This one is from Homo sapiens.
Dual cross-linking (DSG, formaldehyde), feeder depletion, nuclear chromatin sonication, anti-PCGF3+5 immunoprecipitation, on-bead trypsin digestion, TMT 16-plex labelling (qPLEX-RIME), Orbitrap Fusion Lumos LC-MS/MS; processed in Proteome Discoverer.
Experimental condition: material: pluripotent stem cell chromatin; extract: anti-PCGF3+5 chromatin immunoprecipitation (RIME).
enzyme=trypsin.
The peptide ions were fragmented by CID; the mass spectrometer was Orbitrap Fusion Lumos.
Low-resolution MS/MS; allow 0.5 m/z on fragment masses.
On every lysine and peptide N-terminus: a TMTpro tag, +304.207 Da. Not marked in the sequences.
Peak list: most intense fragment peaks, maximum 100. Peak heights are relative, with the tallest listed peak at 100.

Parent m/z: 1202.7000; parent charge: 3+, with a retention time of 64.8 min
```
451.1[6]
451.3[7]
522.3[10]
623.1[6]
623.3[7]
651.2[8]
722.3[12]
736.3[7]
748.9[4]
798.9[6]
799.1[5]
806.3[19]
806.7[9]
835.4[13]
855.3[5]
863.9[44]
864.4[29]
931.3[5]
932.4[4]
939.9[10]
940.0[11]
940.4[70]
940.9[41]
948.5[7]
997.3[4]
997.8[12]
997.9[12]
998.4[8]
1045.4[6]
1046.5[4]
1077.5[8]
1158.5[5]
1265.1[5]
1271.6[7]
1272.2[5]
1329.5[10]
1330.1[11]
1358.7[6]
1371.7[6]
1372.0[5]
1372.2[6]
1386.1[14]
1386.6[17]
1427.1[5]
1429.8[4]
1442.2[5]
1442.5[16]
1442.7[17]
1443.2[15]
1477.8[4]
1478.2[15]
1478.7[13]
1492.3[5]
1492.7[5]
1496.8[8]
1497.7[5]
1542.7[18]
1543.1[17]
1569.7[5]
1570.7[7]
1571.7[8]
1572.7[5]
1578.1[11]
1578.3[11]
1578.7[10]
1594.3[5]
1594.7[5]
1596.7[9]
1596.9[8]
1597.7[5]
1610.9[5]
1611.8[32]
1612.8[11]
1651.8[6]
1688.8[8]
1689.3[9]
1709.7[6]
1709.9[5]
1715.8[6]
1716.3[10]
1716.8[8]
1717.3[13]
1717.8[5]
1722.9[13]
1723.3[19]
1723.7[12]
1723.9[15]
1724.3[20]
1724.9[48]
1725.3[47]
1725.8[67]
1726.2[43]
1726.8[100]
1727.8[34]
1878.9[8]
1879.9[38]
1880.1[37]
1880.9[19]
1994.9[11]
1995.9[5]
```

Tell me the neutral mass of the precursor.
The calculation (m/z − 1.00728) × 3 returns 3605.078 Da.

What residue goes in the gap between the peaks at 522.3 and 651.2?
They sit 128.9 apart, and that matches glutamate (E) (residue mass 129.0).

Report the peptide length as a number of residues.
Residues: 22.

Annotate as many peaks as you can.
- y1, 451.3
- y2, 522.3
- y3, 651.2
- y4, 722.3
- y5, 835.4
- y6, 948.5
- y7, 1077.5
- y9, 1596.7
- y9(2+), 798.9
- y12, 1879.9
- y12(2+), 940.4
- y13, 1994.9
- y13(2+), 997.9
- y15(2+), 1271.6
- y17(2+), 1372.2
- y19(2+), 1492.3
- y21(2+), 1594.3
- b3, 623.3
- b4, 736.3
- b5, 864.4
- b8, 1496.8
- b8(2+), 748.9
- b9, 1611.8
- b9(2+), 806.3
- b10, 1726.8
- b10(2+), 863.9
- b15(2+), 1265.1
- b16(2+), 1330.1
- b17(2+), 1386.6
- b18(2+), 1442.7
- b19(2+), 1478.2
- b20(2+), 1542.7
- b21(2+), 1578.3
- b10-17, 1709.7
- b8 13C, 1497.7
- b9 13C, 1612.8
- b10 13C, 1727.8
- y13 13C, 1995.9

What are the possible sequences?
NGFIQSLKDDPSVSKEILAEAK [very high]

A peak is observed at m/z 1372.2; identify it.
The m/z 1372.2 peak is y17(2+), meaning the last 17 residues (SLKDDPSVSKEILAEAK), charge 2+.